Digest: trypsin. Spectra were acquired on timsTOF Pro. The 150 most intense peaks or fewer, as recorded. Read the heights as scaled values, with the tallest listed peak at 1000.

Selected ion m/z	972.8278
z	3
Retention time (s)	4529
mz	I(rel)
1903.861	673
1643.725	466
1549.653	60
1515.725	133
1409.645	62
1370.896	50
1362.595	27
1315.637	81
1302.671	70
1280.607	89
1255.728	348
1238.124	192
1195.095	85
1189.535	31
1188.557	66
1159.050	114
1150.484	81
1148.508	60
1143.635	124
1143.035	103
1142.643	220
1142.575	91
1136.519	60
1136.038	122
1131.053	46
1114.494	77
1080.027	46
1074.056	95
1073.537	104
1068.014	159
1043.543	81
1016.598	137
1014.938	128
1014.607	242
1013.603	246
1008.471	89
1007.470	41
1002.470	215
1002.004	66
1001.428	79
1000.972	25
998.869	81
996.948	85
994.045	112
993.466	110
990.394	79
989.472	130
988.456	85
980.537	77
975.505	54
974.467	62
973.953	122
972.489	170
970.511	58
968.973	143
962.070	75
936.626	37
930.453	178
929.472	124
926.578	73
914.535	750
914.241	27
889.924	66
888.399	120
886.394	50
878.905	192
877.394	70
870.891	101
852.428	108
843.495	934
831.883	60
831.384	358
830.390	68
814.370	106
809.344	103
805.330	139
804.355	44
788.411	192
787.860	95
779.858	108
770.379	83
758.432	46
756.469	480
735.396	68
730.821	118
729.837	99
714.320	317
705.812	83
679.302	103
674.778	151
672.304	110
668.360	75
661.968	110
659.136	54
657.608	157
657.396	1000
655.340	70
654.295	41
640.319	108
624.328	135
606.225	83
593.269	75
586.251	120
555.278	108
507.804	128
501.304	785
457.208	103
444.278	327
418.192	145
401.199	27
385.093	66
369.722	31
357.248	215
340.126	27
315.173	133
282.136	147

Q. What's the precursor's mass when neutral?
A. Subtract 1.00728 from the m/z and multiply the result by 3: 2915.462 Da.

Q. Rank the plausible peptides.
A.
  AIENNLDREEQDFSLEVASVGVGSPLK: 0.99

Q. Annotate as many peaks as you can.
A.
y7: 657.396
y9: 843.495
y5: 501.304
y10: 914.535
b16: 1903.861
y8: 756.469
b14-H2O: 1643.725
b14²⁺: 831.384
y13: 1255.728
y4: 444.278
b12²⁺: 714.320
y11: 1013.603
y11 13C: 1014.607
y12: 1142.643
y3: 357.248
b15-H2O²⁺: 878.905
b21²⁺: 1159.050
b17-NH3²⁺: 993.466
int(NNLD): 457.208
b13²⁺: 787.860
y20²⁺: 1074.056
b24²⁺: 1280.607
b12-NH3²⁺: 705.812
b7: 770.379
b6: 655.340
b12-H2O: 1409.645
b14²⁺ 13C: 831.883

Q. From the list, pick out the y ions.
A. y3, y4, y5, y7, y8, y9, y10, y11, y12, y13 and y20.

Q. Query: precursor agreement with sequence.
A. By calculation the m/z is 972.8244, which means an error of +3.5 ppm.

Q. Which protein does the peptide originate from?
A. Ribosome maturation factor RimP (rimP, A5FJF7), residues 55 to 81.